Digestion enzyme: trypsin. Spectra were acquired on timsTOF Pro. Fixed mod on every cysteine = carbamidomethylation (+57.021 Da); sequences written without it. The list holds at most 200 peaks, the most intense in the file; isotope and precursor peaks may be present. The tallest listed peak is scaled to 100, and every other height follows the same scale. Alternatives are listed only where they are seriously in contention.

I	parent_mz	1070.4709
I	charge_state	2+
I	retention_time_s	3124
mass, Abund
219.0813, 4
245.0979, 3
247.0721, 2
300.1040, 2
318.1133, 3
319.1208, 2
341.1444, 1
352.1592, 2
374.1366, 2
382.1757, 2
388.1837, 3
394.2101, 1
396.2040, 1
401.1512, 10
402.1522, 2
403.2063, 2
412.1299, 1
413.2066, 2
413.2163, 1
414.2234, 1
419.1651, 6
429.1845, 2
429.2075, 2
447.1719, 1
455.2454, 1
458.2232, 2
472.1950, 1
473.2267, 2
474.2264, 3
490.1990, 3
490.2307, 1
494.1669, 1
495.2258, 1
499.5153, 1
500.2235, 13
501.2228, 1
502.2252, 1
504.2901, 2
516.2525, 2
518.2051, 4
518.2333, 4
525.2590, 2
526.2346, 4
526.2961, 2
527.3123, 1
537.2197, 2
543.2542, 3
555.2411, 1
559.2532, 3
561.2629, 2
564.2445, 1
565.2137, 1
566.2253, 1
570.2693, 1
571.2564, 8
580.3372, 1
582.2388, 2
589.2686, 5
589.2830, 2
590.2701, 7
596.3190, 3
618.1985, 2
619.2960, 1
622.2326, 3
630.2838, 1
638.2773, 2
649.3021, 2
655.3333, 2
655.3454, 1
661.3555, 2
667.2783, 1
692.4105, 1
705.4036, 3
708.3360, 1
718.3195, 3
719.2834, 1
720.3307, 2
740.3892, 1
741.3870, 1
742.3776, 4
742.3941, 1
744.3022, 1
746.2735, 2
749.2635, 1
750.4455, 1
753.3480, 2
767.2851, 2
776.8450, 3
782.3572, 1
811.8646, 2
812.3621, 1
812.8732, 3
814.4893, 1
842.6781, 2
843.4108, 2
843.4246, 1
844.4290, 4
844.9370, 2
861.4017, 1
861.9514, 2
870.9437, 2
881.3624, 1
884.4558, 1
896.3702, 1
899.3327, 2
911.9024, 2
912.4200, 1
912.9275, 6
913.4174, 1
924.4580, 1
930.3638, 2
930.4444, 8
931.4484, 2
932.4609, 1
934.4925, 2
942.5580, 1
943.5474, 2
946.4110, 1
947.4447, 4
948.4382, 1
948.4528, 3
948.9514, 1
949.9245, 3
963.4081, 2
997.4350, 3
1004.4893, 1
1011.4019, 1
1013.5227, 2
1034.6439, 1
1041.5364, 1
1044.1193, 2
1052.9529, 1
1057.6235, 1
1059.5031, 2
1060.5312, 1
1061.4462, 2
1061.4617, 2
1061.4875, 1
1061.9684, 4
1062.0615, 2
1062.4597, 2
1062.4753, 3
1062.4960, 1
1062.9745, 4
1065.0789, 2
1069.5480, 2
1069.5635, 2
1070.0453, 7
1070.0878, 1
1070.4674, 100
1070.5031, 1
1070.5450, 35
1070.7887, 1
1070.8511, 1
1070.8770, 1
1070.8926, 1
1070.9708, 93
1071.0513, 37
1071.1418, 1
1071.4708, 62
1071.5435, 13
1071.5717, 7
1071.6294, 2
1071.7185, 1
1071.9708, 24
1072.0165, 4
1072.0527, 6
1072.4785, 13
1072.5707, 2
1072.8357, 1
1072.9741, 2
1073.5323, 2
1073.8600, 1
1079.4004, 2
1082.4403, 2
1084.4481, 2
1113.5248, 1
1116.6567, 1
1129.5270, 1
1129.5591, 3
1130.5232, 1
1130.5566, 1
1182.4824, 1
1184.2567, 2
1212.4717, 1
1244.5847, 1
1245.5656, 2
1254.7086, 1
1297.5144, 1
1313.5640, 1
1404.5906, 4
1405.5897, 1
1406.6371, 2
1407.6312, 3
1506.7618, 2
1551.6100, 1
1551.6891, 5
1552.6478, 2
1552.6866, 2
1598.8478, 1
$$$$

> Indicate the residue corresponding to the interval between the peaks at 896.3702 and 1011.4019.
A difference of 115.0317 is observed; it matches aspartate (D), residue mass 115.0269.

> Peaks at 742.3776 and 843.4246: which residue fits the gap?
The observed gap, 101.0470, agrees with the residue mass of threonine (T), 101.0477.

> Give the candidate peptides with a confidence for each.
DMATVAFCDAQSTSEIHEK, probability 99%

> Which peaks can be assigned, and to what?
500.2235 b5-H2O, 401.1512 b4-H2O, 571.2564 b6-H2O, 930.4444 y8, 419.1651 b4, 1551.6891 y13, 589.2686 b6, 742.3776 y6, 1404.5906 y12, 947.4447 y17 2+, 518.2333 b5, 1061.9684 p-NH3 2+, 219.0813 a2, 1062.9745 p-NH3 2+ 2nd isotope, 388.1837 internal AQST, 718.3195 b7-H2O, 318.1133 b3, 1129.5591 y10, 1062.4753 p-NH3 2+ isotope, 997.4350 b18 2+, 526.2961 y4, 1552.6866 y13 isotope, 1082.4403 b10, 300.1040 b3-H2O, 247.0721 b2, 655.3333 y5, 1061.4617 p-H2O 2+, 931.4484 y8 isotope, 403.2063 internal MATV, 911.9024 y16 2+, 811.8646 y14 2+, 402.1522 b4-H2O isotope, 413.2163 y3, 843.4246 y7, 1244.5847 y11, 1130.5566 y10 isotope, 812.3621 y14 2+ isotope, 1011.4019 b9, 861.4017 y15 2+, 501.2228 b5-H2O isotope, 1405.5897 y12 isotope, 896.3702 b8, 1297.5144 b12

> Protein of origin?
C-terminal-binding protein 2 (XAT740_LOCUS46184, A0A815ZPI8, Adineta ricciae), residues 59 to 77 (other genes whose proteins hold it: 6).

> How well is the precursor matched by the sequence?
Taking 1070.4697 as the calculated m/z, the error equals +1.1 ppm.

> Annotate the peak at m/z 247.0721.
The peak at m/z 247.0721 comes from b2, that is, the first 2 residues (DM), charge 1+.

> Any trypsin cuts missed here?
Missed cleavages: none.